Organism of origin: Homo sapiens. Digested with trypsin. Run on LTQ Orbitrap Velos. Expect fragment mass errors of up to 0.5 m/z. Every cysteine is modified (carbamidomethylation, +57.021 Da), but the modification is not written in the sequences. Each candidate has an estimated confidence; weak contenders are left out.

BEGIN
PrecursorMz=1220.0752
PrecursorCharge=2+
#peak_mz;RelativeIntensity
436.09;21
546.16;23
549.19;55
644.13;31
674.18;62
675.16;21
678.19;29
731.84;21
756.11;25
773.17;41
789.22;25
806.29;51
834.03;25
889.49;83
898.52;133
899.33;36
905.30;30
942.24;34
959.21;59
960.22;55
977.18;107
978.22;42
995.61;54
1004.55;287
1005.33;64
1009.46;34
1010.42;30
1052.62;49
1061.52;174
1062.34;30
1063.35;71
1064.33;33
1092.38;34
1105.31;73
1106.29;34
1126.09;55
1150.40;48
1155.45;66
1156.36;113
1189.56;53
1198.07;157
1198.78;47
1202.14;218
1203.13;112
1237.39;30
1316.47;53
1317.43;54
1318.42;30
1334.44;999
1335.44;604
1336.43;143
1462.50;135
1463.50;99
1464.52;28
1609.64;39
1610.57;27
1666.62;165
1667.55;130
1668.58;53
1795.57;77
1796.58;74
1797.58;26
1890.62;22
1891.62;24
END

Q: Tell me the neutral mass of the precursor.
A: 2438.136 Da, which is the difference m/z − 1.00728 multiplied by 2.

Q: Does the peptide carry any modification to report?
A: No reportable modification.

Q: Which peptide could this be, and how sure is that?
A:
* TSENPDEGFKPSSGTVQELNFR	very strong

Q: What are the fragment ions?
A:
436.09 → y(3)+
549.19 → y(4)+
644.13 → b(6)+
678.19 → y(5)+
731.84 → y(13)++
756.11 → b(7)-NH3+
773.17 → b(7)+
789.22 → y(6)-NH3+
806.29 → y(6)+
889.49 → y(16)-H2O++
898.52 → y(16)++
905.30 → y(7)+
959.21 → b(9)-H2O+
977.18 → b(9)+
978.22 → b(9)+ iso1
1004.55 → y(18)++
1061.52 → y(19)++
1063.35 → y(9)+
1064.33 → y(9)+ iso1
1105.31 → b(10)+
1106.29 → b(10)+ iso1
1150.40 → y(10)+
1202.14 → b(11)+
1203.13 → b(11)+ iso1
1237.39 → y(11)+
1316.47 → y(12)-H2O+
1317.43 → y(12)-NH3+
1318.42 → y(12)-NH3+ iso1
1334.44 → y(12)+
1335.44 → y(12)+ iso1
1462.50 → y(13)+
1463.50 → y(13)+ iso1
1609.64 → y(14)+
1610.57 → y(14)+ iso1
1666.62 → y(15)+
1667.55 → y(15)+ iso1
1795.57 → y(16)+
1796.58 → y(16)+ iso1
1890.62 → b(18)+
1891.62 → b(18)+ iso1

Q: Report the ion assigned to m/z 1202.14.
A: m/z 1202.14 represents b(11)+, namely the first 11 residues (TSENPDEGFKP), charge 1+.

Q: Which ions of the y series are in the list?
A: y3, y4, y5, y6, y7, y9, y10, y11, y12, y13, y14, y15, y16, y18 and y19.

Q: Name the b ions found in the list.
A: b6, b7, b9, b10, b11 and b18.

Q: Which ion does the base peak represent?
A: The peak at m/z 1334.44 is assigned to y(12)+, which represents the last 12 residues (PSSGTVQELNFR), charge 1+.